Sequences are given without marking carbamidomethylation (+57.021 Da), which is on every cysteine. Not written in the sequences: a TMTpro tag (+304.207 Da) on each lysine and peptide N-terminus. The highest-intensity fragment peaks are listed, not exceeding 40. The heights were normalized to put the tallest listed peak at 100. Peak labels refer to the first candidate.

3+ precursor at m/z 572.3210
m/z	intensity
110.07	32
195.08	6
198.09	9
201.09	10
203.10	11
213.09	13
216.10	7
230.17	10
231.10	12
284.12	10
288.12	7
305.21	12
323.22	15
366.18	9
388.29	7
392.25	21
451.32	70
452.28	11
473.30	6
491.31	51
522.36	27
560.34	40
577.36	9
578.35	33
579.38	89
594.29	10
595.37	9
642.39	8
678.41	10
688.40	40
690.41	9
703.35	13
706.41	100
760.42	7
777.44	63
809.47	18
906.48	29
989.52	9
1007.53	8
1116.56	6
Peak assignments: b4 = 706.41; y3 = 579.38; y1 = 451.32; b5 = 777.44; b2 = 491.31; b4-H2O = 688.40; b3-H2O = 560.34; b3 = 578.35; b6 = 906.48; y2 = 522.36; b1 = 392.25; y5 = 809.47; int(ET-H2O) = 213.09; whole tag = 305.21; int(ET) = 231.10; int(ET-CO) = 203.10; a4 = 678.41; int(AE) = 201.09; b7-H2O = 989.52; y4-H2O = 690.41; int(SQ-H2O) = 198.09; b7 = 1007.53; int(TEG) = 288.12; b5-NH3 = 760.42; int(SQ) = 216.10; b2-H2O = 473.30
Candidate: SVSQAETEGAK
Match probability: 0.99
Close rivals: n/a
Mods: only the fixed ones
Molecular formula: C60[13C]14H125N15[15N]4O26
Calculated mass: 1713.9394 Da
Error: +1.0 ppm
Explained intensity: 82%
Bonds covered: 10 of 10
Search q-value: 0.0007
Protein: GRIP and coiled-coil domain-containing protein 2 (Gcc2, D3ZZL9)
Position in protein: 1329-1339
Order taken from the database: none

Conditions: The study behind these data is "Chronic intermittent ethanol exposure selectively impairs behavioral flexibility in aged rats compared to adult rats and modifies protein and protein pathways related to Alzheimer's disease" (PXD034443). Source organism: Rattus norvegicus. Experimental condition: material: hippocampus; time: aged (70 weeks old at start); tmt mix: ethanol gavage and water gavage rats; fraction: 19. Enzyme used for proteolysis: trypsin. The mass spectrometer used for acquisition was Q Exactive HF.